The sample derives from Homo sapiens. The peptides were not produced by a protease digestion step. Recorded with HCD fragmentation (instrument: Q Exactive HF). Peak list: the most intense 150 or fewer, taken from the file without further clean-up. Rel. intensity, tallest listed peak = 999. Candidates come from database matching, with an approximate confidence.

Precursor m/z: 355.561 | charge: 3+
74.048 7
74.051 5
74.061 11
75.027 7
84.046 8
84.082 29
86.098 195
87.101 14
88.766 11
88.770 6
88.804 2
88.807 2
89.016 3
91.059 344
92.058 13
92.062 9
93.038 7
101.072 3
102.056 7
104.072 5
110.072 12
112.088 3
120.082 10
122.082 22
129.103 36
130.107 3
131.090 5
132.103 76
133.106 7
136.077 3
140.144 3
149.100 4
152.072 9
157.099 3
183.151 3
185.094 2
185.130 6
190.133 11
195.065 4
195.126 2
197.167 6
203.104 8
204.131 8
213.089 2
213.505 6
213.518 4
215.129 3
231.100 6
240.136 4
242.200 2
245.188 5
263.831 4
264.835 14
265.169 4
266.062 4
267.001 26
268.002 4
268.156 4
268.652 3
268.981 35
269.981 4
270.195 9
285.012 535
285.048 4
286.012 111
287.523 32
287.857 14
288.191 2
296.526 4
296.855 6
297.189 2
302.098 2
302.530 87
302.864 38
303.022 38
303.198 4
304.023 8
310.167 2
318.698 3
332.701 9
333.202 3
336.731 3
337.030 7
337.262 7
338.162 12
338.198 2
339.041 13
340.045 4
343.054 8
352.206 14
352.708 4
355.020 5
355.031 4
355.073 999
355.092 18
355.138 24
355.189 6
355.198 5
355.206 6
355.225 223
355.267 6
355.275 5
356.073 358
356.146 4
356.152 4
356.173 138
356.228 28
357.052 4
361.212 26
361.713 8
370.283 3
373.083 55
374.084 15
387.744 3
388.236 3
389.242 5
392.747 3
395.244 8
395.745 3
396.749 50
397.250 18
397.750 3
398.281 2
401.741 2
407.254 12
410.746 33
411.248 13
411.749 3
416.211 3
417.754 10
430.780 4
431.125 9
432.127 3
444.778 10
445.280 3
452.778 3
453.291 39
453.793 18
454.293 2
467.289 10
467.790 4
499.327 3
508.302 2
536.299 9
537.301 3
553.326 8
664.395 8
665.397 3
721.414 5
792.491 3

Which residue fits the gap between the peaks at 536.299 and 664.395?
Measured gap 128.096 versus residue mass 128.095: a match to lysine (K).

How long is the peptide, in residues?
It contains 9 residues.

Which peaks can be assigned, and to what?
[(132.103, "y1"), (245.188, "y2"), (270.195, "b2"), (407.254, "b3"), (204.131, "b3++"), (536.299, "b4"), (268.652, "b4++"), (664.395, "b5"), (332.701, "b5++"), (721.414, "b6"), (361.212, "b6++"), (410.746, "b7++"), (467.289, "b8++"), (389.242, "b3-H2O"), (195.126, "b3-H2O++"), (352.206, "b6-H2O++"), (401.741, "b7-H2O++"), (242.200, "a2"), (508.302, "a4"), (398.281, "int. KGVL"), (84.046, "immonium E-H2O"), (84.082, "immonium K-NH3"), (86.098, "immonium L/I"), (102.056, "immonium E"), (110.072, "immonium H"), (112.088, "immonium R-NH3"), (87.101, "immonium L/I M+1"), (133.106, "y1 M+1"), (333.202, "b5++ M+1"), (352.708, "b6-H2O++ M+1"), (361.713, "b6++ M+1"), (411.248, "b7++ M+1"), (411.749, "b7++ M+2"), (467.790, "b8++ M+1"), (537.301, "b4 M+1"), (665.397, "b5 M+1")]

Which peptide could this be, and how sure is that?
RLHEKGVLL, 99%

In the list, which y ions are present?
y1 and y2.

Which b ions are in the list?
b2, b3, b4, b5, b6, b7 and b8.

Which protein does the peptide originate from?
Ras GTPase-activating-like protein IQGAP1 (IQGAP1, P46940), residues 1567 to 1575.

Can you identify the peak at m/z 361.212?
The peak at m/z 361.212 belongs to b6++, i.e. the first 6 residues (RLHEKG), charge 2+.